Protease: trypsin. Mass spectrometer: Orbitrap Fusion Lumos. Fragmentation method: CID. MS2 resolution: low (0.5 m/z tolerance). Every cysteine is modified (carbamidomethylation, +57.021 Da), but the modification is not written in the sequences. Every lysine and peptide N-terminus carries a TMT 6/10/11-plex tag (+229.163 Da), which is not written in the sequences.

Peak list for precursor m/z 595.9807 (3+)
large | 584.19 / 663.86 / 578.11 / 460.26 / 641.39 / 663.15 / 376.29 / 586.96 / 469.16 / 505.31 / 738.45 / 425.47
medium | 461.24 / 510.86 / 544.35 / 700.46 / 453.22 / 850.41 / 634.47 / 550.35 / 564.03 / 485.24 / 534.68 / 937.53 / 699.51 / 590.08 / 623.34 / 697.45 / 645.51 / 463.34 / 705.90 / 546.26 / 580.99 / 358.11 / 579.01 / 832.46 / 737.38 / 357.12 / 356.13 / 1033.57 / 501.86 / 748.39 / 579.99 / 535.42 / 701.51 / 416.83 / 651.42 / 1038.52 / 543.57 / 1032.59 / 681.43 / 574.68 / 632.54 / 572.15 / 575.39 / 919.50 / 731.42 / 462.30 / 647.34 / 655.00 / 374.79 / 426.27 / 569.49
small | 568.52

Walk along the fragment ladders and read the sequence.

Precursor (3+) at m/z 595.9807: neutral mass 1784.920 Da.

Series: y; read from: C-terminus; start: water plus a proton (19.018):
y1 376.29: +357.27 = K(+229.16)
y2 505.31: +129.02 = E
y3 634.47: +129.16 = E
y4 748.39: +113.92 = N
How far from the last y ion to MH+? 1037.54 = residues left unassigned

b series read N-terminus first; origin at a proton (1.007):
b 737.38: +736.37 = residues left unassigned
b 850.41: +113.03 = L/I
b 937.53: +87.12 = S
b 1038.52: +100.99 = T

Result: [736.37]LSTNEEK, incomplete where a mass is shown. L is written for L/I.

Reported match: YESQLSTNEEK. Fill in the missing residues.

[TMT6plex]-YESQ weighs 736.359, for the gap of 736.37.
Whole peptide: calculated 1784.920 Da, measured 1784.920.

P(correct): 99%
Assignments: 376.29: y(1), 505.31: y(2), 634.47: y(3), 748.39: y(4), 374.79: y(4)²⁺, 425.47: y(5)²⁺, 697.45: y(10)²⁺, 737.38: b(4), 850.41: b(5), 937.53: b(6), 1038.52: b(7), 641.39: b(9)²⁺, 705.90: b(10)²⁺, 731.42: y(4)-NH3, 1032.59: y(7)-NH3, 510.86: b(7)-H2O²⁺, 469.16: b(6)²⁺ or y(6)²⁺, 832.46: b(5)-H2O or y(5)-NH3